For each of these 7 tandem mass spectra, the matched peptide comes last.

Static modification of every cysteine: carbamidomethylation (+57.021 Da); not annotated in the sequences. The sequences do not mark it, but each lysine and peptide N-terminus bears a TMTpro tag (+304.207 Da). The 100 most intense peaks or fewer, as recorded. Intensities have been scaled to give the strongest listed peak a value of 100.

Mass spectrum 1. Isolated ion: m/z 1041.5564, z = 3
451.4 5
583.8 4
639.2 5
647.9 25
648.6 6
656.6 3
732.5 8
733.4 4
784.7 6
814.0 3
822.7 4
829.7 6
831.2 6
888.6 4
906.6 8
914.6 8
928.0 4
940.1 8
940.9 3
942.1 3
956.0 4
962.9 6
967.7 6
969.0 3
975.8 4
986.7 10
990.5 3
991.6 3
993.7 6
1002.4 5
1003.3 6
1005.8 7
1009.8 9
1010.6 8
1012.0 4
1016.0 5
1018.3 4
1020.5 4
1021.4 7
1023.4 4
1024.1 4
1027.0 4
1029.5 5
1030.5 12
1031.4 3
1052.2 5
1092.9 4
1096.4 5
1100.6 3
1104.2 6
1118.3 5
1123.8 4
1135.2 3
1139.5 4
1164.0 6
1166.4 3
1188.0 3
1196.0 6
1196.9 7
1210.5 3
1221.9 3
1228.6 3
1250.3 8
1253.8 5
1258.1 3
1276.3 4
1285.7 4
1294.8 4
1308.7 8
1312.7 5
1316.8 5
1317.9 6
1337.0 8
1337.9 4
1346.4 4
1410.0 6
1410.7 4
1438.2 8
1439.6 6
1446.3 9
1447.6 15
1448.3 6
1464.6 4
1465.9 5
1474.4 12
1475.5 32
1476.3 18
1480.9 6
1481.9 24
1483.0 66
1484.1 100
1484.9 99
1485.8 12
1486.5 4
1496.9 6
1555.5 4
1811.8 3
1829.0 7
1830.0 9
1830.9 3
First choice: WKNNCPFSADENYRPLAK
Certainty: 90%
Share of listed intensity explained: 12%
Bonds covered: 8 of 17
Peak annotations: {"451.4": "y1", "647.9": "y8++", "732.5": "y4", "733.4": "y4 iso1", "888.6": "y5", "986.7": "y14++", "1009.8": "a3", "1100.6": "y16++", "1316.8": "y17++", "1337.0": "b17++", "1480.9": "y10", "1829.0": "b10", "1830.0": "b10 iso1"}

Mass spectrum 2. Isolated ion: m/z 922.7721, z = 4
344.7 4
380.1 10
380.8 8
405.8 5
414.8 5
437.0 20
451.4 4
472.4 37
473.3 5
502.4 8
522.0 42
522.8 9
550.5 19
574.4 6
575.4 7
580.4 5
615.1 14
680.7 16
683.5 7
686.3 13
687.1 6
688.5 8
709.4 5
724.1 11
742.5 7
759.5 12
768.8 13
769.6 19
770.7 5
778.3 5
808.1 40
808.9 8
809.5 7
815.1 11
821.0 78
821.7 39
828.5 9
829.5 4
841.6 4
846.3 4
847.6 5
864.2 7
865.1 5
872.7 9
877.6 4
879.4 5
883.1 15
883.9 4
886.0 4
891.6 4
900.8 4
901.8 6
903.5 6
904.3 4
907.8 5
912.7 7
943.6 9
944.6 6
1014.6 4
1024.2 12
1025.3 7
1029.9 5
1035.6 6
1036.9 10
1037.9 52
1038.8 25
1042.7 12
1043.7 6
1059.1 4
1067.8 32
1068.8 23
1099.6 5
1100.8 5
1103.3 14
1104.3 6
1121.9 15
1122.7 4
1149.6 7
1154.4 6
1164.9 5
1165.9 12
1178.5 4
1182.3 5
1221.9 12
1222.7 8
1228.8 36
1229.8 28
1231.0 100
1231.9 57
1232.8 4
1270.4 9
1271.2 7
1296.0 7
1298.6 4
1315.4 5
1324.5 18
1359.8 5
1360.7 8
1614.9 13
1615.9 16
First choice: VAVNALAVGEPGTASKPASPIGGPTQEEK
Certainty: 99%
Share of listed intensity explained: 62%
Bonds covered: 20 of 28
Peak annotations: {"437.0": "b6++", "451.4": "y1", "472.4": "b7++", "522.0": "b8++", "550.5": "b9++", "574.4": "b3", "580.4": "y2", "615.1": "b10++", "680.7": "y10++", "688.5": "b4", "709.4": "y3", "724.1": "y11++", "759.5": "b5", "808.1": "y13++", "821.0": "y19+++", "821.7": "b15++", "872.7": "b6", "883.1": "y21+++", "943.6": "b7", "944.6": "b7 iso1", "1024.2": "y14++", "1035.6": "y6", "1037.9": "b16++", "1042.7": "b8", "1043.7": "b8 iso1", "1067.8": "y15++", "1099.6": "b9", "1103.3": "y16++", "1121.9": "b18++", "1149.6": "y8", "1182.3": "y18++", "1221.9": "y19-H2O++", "1228.8": "b10", "1229.8": "b10 iso1", "1231.0": "y19++", "1270.4": "b21++", "1359.8": "y10", "1614.9": "y13", "1615.9": "y13 iso1"}

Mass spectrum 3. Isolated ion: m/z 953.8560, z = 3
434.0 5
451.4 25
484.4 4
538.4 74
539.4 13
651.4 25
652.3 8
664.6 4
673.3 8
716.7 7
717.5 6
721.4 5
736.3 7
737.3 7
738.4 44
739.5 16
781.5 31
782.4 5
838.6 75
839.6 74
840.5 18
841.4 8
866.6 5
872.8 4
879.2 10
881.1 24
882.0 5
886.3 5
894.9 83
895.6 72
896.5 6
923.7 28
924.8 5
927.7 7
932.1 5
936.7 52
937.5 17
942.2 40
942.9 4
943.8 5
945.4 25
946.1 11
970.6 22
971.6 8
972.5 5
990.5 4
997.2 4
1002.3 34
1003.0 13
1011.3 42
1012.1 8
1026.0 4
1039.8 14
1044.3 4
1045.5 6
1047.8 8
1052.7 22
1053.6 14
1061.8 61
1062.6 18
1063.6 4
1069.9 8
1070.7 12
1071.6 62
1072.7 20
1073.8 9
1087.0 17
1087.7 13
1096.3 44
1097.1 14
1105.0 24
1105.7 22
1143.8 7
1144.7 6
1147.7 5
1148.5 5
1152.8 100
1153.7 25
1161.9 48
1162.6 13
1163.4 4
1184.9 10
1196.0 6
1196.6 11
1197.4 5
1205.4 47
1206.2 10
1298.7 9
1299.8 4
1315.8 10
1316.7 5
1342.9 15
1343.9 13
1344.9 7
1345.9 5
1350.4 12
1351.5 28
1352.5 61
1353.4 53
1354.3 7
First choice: KETSFGSSENITMTSLSK
Certainty: 99%
Share of listed intensity explained: 56%
Bonds covered: 10 of 17
Peak annotations: {"451.4": "y1", "484.4": "b3++", "538.4": "y2", "539.4": "y2 iso1", "651.4": "y3", "652.3": "y3 iso1", "721.4": "y4-NH3", "738.4": "y4", "739.5": "y4 iso1", "781.5": "b9++", "838.6": "b10++ or a2", "839.6": "y5", "840.5": "y5 iso1", "866.6": "b2", "894.9": "b11++", "936.7": "b12-H2O++", "945.4": "b12++", "970.6": "y6", "971.6": "y6 iso1", "1011.3": "b13++", "1052.7": "b14-H2O++", "1061.8": "b14++", "1071.6": "y7", "1072.7": "y7 iso1", "1096.3": "b15-H2O++", "1105.0": "b15++", "1152.8": "b16-H2O++", "1161.9": "b16++", "1205.4": "b17++", "1298.7": "y9", "1299.8": "y9 iso1"}

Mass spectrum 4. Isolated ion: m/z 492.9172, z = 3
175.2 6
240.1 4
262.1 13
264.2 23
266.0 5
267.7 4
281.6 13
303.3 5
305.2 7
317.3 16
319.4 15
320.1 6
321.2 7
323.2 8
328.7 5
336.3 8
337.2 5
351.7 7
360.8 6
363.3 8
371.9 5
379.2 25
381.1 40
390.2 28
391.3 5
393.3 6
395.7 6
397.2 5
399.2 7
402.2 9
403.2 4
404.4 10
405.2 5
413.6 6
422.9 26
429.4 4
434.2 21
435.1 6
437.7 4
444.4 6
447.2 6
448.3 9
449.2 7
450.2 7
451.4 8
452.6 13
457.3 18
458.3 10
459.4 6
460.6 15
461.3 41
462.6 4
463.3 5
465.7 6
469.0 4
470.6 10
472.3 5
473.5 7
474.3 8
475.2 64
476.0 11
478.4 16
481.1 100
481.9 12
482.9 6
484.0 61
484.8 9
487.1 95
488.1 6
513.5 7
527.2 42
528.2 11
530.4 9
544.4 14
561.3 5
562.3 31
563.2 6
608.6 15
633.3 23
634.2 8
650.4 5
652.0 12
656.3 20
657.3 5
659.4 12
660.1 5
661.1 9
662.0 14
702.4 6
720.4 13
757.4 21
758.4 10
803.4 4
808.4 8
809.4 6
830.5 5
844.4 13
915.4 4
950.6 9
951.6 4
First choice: EQASTEHQSR
Certainty: 99%
Share of listed intensity explained: 40%
Bonds covered: 9 of 9
Peak annotations: {"175.2": "y1", "262.1": "y2", "264.2": "y4++", "328.7": "y5++", "379.2": "y6++", "390.2": "y3", "391.3": "y3 iso1", "402.2": "b5-H2O++", "422.9": "y7++", "434.2": "b1", "435.1": "b1 iso1", "487.1": "precursor-H2O+++", "527.2": "y4", "528.2": "y4 iso1", "544.4": "b7++", "562.3": "b2", "563.2": "b2 iso1", "608.6": "b8++", "633.3": "b3", "634.2": "b3 iso1", "652.0": "b9++", "656.3": "y5", "657.3": "y5 iso1", "702.4": "b4-H2O", "720.4": "b4", "757.4": "y6", "758.4": "y6 iso1", "803.4": "b5-H2O", "844.4": "y7", "915.4": "y8", "950.6": "b6", "951.6": "b6 iso1"}

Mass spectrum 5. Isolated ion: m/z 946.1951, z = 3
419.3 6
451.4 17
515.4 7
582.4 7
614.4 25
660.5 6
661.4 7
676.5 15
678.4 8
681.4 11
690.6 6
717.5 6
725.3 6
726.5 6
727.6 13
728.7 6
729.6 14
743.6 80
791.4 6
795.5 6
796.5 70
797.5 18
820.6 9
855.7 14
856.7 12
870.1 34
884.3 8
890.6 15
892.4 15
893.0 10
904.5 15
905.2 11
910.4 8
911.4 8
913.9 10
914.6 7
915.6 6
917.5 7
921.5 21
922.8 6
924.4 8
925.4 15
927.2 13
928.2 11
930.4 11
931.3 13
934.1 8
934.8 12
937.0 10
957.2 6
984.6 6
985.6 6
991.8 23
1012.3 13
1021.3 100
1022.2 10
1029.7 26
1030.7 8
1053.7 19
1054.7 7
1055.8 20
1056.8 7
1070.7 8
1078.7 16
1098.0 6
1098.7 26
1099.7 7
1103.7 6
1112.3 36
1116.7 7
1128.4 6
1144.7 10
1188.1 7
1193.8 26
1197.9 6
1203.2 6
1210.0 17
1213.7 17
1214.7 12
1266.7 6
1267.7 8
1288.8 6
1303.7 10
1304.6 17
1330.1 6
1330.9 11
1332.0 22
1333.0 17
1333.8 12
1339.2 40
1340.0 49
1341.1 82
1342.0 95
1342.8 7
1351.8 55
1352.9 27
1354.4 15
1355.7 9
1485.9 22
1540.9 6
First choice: NYVDGAEKPGVNEQLYK
Certainty: 99%
Share of listed intensity explained: 47%
Bonds covered: 14 of 16
Peak annotations: {"419.3": "b1", "451.4": "y1", "582.4": "b2", "614.4": "y2", "676.5": "y9++", "681.4": "b3 or y13+++", "727.6": "y3", "728.7": "y3 iso1", "743.6": "b8++", "796.5": "b4", "797.5": "b4 iso1", "820.6": "b10++", "855.7": "y4", "870.1": "b11++", "924.4": "b6", "927.2": "b12++", "957.2": "y11++", "984.6": "y5", "991.8": "b13++", "1012.3": "y13-H2O++", "1021.3": "y13++", "1053.7": "b7", "1054.7": "b7 iso1", "1055.8": "b14++", "1078.7": "y14++", "1098.7": "y6", "1099.7": "y6 iso1", "1112.3": "b15++", "1128.4": "y15++", "1193.8": "b16++", "1197.9": "y7", "1210.0": "y16++", "1351.8": "y9", "1352.9": "y9 iso1", "1485.9": "b8"}

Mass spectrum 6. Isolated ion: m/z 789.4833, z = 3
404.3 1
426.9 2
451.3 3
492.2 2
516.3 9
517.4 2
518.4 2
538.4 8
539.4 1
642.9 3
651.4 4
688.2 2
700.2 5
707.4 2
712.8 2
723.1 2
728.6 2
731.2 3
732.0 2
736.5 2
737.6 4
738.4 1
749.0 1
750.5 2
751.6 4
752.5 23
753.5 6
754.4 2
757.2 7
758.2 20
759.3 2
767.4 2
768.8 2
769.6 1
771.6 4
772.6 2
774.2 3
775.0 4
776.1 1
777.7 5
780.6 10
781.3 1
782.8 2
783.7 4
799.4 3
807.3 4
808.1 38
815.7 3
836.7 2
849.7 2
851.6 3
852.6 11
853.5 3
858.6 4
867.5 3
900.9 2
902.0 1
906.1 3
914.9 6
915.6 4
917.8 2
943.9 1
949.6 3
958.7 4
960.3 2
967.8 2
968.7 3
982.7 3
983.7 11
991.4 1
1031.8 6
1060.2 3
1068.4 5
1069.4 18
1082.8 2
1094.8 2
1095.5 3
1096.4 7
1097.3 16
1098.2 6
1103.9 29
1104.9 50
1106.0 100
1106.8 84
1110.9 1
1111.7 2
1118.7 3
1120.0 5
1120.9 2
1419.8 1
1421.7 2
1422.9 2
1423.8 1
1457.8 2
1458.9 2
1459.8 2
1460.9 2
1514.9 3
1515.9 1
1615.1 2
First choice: KDKNTDTLSK
Certainty: 99%
Share of listed intensity explained: 23%
Bonds covered: 9 of 9
Peak annotations: {"426.9": "b2++", "451.3": "y1", "538.4": "y2", "539.4": "y2 iso1", "642.9": "b3++", "651.4": "y3", "737.6": "b1", "738.4": "b1 iso1", "750.5": "b5++", "752.5": "y4", "753.5": "y4 iso1", "758.2": "y8++", "808.1": "b6++", "815.7": "y9++", "852.6": "b2", "853.5": "b2 iso1", "858.6": "b7++", "867.5": "y5", "958.7": "b9++", "968.7": "y6", "1082.8": "y7", "1514.9": "y8", "1515.9": "y8 iso1"}

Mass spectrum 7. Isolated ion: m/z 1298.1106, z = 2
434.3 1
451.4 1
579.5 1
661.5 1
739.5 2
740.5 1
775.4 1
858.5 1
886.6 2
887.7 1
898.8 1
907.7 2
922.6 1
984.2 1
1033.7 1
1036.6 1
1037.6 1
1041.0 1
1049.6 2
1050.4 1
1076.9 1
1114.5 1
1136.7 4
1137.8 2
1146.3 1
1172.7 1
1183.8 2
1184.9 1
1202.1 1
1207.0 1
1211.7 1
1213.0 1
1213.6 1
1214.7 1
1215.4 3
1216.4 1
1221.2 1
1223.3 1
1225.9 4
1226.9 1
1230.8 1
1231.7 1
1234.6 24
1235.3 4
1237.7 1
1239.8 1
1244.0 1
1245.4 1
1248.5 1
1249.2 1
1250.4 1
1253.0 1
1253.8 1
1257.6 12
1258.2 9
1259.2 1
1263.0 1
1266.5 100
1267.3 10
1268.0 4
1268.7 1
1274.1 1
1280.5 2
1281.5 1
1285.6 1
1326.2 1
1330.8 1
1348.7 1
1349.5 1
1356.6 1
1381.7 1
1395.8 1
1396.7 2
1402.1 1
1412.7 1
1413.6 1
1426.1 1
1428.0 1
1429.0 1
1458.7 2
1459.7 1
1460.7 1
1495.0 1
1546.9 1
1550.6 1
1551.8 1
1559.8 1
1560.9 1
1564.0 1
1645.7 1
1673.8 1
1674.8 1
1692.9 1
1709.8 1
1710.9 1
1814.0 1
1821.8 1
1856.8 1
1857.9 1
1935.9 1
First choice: EGGLNM[Oxidation]NFM[Oxidation]ESYFCQK
Certainty: 90%
Share of listed intensity explained: 5%
Bonds covered: 3 of 15
Peak annotations: {"886.6": "y4", "887.7": "y4 iso1", "1136.7": "y6", "1137.8": "y6 iso1", "1183.8": "b8", "1184.9": "b8 iso1"}

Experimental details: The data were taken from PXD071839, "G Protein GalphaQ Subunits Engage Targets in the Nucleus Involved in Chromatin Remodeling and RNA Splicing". Sample from Homo sapiens. Sample conditions: strain: HEK293A; material: cells; extract: streptavidin pulldown of biotinylated proteins; multiplexed conditions: Galphaq(Q209L)-TurboID, Galphaq(wild type)-TurboID, TurboID-CaaX control. Protease for the digest: trypsin. Fragmentation was carried out by CID, with Orbitrap Fusion as the instrument. The fragment scans are low resolution (about ±0.5 m/z).